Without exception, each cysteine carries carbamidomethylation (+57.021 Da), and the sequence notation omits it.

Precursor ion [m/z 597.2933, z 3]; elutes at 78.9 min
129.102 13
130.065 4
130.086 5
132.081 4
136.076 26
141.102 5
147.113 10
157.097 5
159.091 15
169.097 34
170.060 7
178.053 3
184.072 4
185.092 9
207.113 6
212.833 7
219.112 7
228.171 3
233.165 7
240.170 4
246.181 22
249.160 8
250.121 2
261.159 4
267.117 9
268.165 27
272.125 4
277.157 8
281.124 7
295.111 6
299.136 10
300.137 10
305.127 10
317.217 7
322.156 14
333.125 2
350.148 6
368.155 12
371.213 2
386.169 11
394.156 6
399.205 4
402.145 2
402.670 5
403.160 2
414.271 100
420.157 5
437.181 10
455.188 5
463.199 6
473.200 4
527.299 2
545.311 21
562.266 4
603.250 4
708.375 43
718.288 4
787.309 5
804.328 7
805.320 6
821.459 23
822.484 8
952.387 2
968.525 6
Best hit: WYSPSNSFIYMPAVK
Certainty: secure
Modified residues: none
Chemical formula: C86H120N18O22S
Precursor mass error: +2.0 ppm
Intensity explained: 78%
Cleavages seen: 10 of 14
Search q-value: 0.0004
Protein's organism: Dreissena polymorpha
Neutral mass: 1788.858 Da
Residues whose order the peaks leave open: W1-Y2, P4-S7
Labelled peaks:
129.102 13 y1-H2O
130.065 4 ?
130.086 5 y1-NH3
132.081 4 ?
136.076 26 immonium Y
141.102 5 internal PA-CO
147.113 10 y1
157.097 5 internal SP-CO
159.091 15 immonium W
169.097 34 internal PA
170.060 7 ?
178.053 3 ?
184.072 4 ?
185.092 9 internal SP
207.113 6 ?
212.833 7 ?
219.112 7 ?
228.171 3 y2-H2O
233.165 7 internal FI-CO
240.170 4 ?
246.181 22 y2
249.160 8 ?
250.121 2 ?
261.159 4 internal FI
267.117 9 internal YM-CO
268.165 27 internal PAV
272.125 4 internal SPS
277.157 8 ?
281.124 7 internal PSN-H2O
295.111 6 internal YM
299.136 10 internal PSN
300.137 10 internal MPA
305.127 10 ?
317.217 7 y3
322.156 14 a2
333.125 2 ?
350.148 6 b2
368.155 12 ?
371.213 2 ?
386.169 11 internal SPSN
394.156 6 ?
399.205 4 internal MPAV
402.145 2 ?
402.670 5 ?
403.160 2 ?
414.271 100 y4
420.157 5 ?
437.181 10 b3
455.188 5 ?
463.199 6 internal YMPA
473.200 4 ?
527.299 2 ?
545.311 21 y5
562.266 4 ?
603.250 4 b5-H2O
708.375 43 y6
718.288 4 b6-NH3
787.309 5 ?
804.328 7 b7-H2O
805.320 6 b7-NH3
821.459 23 y7
822.484 8 ?
952.387 2 b8-NH3
968.525 6 y8

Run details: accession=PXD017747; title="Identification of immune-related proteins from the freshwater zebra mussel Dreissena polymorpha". The sample derives from Dreissena polymorpha. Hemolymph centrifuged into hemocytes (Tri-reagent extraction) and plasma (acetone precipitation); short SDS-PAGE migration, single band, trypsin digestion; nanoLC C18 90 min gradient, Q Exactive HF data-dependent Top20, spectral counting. Proteolysis was carried out with trypsin. Measured on Q Exactive HF.